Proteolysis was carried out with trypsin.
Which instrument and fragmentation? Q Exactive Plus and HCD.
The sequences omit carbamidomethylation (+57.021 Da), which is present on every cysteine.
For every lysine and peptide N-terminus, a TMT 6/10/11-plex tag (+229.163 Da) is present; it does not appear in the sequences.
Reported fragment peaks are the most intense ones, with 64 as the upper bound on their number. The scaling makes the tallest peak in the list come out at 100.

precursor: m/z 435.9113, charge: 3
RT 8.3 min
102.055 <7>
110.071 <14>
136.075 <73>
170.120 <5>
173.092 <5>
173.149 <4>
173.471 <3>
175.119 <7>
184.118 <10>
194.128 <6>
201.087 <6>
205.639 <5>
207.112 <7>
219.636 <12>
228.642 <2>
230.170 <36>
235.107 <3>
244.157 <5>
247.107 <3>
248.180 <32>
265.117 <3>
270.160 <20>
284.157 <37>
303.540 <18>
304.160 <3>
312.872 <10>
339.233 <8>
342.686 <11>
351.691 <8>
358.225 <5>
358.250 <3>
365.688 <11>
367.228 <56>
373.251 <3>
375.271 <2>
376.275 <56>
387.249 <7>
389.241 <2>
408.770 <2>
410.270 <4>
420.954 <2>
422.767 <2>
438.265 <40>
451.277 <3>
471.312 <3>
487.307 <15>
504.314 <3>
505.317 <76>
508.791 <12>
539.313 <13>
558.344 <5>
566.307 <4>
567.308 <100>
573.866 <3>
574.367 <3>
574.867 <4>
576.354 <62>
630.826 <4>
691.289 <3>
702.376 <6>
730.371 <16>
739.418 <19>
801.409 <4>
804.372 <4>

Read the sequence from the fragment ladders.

The neutral mass calculated from the precursor m/z 435.9113 and charge 3+ is 1304.712 Da.

y series, reading in from the C-terminus, initial value water plus a proton (19.018):
y1 376.275: +357.257 = K(+229.16)
y2 505.317: +129.042 = E
y3 576.354: +71.037 = A
y4 739.418: +163.064 = Y
From the final y ion to the whole peptide (MH+): 566.30 = a gap, left open

b ions, from the N-terminus, starting at a proton (1.007):
b1 367.228: +366.221 = H with the terminal +229.16
b2 438.265: +71.037 = A
b3 567.308: +129.043 = E
b4 730.371: +163.063 = Y
b5 801.409: +71.038 = A
From the last b ion up to MH+ less water: 486.30 = possibly E + K(+229.16) (order not shown)

We match the spectrum to HAEYAEK, calculated mass 1304.713 Da.

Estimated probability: 99%
Matched peaks: 376.275 y1, 505.317 y2, 576.354 y3, 739.418 y4, 367.228 b1, 184.118 b1^2, 438.265 b2, 219.636 b2^2, 567.308 b3, 284.157 b3^2, 730.371 b4, 365.688 b4^2, 801.409 b5, 487.307 y2-18, 244.157 y2-18^2, 558.344 y3-18, 339.233 a1, 410.270 a2, 539.313 a3, 702.376 a4, 173.092 internal AE-28, 201.087 internal AE, 207.112 internal YA-28, 235.107 internal YA, 102.055 immonium E, 110.071 immonium H, 136.075 immonium Y, 230.170 tag ion